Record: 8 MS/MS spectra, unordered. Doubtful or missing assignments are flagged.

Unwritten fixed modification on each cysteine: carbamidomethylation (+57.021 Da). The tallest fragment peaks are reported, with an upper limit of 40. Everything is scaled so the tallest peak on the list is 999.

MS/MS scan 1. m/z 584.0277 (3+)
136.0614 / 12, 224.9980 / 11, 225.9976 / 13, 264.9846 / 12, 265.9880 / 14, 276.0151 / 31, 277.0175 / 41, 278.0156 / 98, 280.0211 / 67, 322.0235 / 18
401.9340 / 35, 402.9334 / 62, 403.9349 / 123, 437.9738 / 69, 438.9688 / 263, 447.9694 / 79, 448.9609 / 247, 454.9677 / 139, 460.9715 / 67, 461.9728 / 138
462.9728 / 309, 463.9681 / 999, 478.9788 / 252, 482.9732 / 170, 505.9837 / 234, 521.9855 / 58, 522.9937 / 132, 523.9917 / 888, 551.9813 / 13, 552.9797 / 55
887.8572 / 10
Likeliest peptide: unidentified

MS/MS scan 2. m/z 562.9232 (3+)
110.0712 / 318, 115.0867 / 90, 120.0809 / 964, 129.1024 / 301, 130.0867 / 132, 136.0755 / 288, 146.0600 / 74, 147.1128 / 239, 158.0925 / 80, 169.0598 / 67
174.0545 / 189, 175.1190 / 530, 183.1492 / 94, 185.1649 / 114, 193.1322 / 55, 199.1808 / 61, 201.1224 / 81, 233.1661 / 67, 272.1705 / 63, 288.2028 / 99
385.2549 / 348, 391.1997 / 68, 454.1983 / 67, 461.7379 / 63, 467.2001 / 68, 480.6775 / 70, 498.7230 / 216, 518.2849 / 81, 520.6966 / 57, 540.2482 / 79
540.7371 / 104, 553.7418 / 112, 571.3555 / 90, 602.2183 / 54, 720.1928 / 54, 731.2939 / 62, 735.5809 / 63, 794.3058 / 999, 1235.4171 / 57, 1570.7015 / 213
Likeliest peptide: no reliable match

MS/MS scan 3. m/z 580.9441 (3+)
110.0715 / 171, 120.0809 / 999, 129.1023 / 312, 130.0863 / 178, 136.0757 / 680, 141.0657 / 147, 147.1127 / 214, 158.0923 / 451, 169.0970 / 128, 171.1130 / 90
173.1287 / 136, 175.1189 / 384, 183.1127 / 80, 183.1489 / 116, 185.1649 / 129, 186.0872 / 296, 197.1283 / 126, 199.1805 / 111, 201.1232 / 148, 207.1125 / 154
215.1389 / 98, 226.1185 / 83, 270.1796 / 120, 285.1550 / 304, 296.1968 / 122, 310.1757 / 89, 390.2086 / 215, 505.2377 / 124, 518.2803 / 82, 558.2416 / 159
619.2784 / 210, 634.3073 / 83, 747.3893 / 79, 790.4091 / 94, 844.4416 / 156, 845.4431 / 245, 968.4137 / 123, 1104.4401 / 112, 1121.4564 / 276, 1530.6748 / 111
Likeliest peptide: GQVPNWVFGNHDQSR
How sure: 40%
Runners-up: another sequence or form [60%]
Annotation:
110.0715 / 171 immonium H, 120.0809 / 999 immonium F, 129.1023 / 312 unknown, 130.0863 / 178 unknown, 136.0757 / 680 unknown, 141.0657 / 147 unknown, 147.1127 / 214 unknown, 158.0923 / 451 a2, 169.0970 / 128 unknown, 171.1130 / 90 unknown
173.1287 / 136 unknown, 175.1189 / 384 y1, 183.1127 / 80 unknown, 183.1489 / 116 unknown, 185.1649 / 129 unknown, 186.0872 / 296 b2, 197.1283 / 126 unknown, 199.1805 / 111 unknown, 201.1232 / 148 unknown, 207.1125 / 154 unknown
215.1389 / 98 unknown, 226.1185 / 83 unknown, 270.1796 / 120 unknown, 285.1550 / 304 b3, 296.1968 / 122 unknown, 310.1757 / 89 unknown, 390.2086 / 215 y3, 505.2377 / 124 y4, 518.2803 / 82 unknown, 558.2416 / 159 unknown
619.2784 / 210 unknown, 634.3073 / 83 unknown, 747.3893 / 79 unknown, 790.4091 / 94 unknown, 844.4416 / 156 unknown, 845.4431 / 245 unknown, 968.4137 / 123 unknown, 1104.4401 / 112 unknown, 1121.4564 / 276 unknown, 1530.6748 / 111 unknown

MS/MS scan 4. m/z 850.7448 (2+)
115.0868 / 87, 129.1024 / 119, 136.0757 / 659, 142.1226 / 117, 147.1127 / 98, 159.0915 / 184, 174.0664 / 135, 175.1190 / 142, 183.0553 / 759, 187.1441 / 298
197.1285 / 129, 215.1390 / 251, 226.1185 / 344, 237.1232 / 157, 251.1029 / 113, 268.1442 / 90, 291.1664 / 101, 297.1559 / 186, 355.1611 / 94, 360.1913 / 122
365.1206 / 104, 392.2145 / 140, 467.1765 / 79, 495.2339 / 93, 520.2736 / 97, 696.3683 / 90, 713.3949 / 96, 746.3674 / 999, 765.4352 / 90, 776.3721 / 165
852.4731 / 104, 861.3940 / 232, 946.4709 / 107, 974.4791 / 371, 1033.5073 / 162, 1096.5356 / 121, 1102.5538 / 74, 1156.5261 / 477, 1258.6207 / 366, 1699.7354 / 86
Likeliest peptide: unknown

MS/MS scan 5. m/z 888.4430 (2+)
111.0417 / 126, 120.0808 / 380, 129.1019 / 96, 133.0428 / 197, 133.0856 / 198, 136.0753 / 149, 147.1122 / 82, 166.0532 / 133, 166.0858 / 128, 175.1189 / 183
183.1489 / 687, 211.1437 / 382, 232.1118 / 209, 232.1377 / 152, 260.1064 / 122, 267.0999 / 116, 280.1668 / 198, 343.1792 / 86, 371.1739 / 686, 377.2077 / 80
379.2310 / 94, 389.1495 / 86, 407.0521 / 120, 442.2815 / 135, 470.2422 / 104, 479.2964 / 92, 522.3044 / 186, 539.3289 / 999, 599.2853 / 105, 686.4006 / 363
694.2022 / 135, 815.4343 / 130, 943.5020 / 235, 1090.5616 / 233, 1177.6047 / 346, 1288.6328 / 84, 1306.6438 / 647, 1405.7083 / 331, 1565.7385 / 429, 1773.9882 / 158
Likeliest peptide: none found

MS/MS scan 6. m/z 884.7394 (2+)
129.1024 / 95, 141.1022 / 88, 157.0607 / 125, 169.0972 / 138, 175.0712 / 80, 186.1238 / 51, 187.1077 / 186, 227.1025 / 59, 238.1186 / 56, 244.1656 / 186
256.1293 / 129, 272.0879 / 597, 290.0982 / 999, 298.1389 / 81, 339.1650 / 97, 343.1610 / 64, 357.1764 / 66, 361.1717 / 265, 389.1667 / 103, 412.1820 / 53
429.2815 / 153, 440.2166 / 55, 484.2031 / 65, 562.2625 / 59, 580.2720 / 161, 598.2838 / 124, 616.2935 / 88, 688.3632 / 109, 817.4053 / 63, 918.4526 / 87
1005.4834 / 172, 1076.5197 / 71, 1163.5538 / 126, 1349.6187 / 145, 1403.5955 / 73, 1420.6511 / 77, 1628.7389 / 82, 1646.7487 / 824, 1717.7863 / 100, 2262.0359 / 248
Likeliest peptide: no reliable match

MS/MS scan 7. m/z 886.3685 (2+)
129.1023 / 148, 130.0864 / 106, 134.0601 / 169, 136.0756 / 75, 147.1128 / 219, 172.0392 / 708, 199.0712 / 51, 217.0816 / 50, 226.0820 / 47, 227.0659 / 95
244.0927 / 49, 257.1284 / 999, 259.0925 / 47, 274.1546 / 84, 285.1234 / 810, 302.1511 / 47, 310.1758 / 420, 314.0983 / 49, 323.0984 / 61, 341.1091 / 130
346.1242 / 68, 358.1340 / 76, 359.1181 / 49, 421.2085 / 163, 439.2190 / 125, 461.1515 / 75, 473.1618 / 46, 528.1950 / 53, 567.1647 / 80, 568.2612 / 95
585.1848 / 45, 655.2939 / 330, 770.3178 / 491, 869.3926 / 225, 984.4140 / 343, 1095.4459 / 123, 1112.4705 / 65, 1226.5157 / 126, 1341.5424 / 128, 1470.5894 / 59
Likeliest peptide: unknown

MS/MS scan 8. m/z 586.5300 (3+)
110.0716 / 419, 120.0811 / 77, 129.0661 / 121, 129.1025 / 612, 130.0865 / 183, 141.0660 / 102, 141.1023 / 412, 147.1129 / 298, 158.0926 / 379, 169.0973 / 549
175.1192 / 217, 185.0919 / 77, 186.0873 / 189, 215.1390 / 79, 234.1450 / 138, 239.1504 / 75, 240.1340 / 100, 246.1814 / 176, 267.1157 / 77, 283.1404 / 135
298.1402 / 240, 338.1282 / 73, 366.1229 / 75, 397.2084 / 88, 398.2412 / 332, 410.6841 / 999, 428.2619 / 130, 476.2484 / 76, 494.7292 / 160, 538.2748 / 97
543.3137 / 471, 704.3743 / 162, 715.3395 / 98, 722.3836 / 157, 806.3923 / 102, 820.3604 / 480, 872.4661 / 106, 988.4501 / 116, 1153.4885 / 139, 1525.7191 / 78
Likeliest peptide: unassigned

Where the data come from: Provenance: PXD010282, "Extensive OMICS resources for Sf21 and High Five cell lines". Species in the dataset: Spodoptera frugiperda and Trichoplusia ni. The protein sample was treated with trypsin for digestion. Fragments with a clear isotope pattern were recalculated as singly charged ions.